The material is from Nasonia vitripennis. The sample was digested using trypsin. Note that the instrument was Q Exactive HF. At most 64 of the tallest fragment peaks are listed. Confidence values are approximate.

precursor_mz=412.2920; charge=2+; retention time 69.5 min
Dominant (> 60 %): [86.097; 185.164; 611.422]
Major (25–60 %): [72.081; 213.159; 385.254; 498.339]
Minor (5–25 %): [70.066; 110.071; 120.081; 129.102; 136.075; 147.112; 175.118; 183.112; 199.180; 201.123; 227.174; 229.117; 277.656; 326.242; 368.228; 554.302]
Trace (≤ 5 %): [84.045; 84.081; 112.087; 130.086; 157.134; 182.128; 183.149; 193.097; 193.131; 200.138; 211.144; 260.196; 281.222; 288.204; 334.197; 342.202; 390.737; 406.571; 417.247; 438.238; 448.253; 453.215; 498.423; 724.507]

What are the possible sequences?
VLLLPIR
Match probability: 0.99

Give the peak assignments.
70.066 (immonium P), 72.081 (immonium V), 86.097 (immonium L/I), 112.087 (immonium R-NH3), 175.118 (y(1)), 183.149 (int. LP-CO), 185.164 (a(2)), 199.180 (int. LL-CO), 211.144 (int. LP), 213.159 (b(2)), 227.174 (int. LL), 288.204 (y(2)), 326.242 (b(3)), 368.228 (y(3)-NH3), 385.254 (y(3)), 498.339 (y(4)), 611.422 (y(5)), 724.507 (y(6))

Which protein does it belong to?
Uncharacterized protein (100123404, A0A7M7G8C6), residues 131 to 137.

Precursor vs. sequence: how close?
Expected m/z 412.2918; deviation +0.4 ppm.

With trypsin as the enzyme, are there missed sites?
It has none.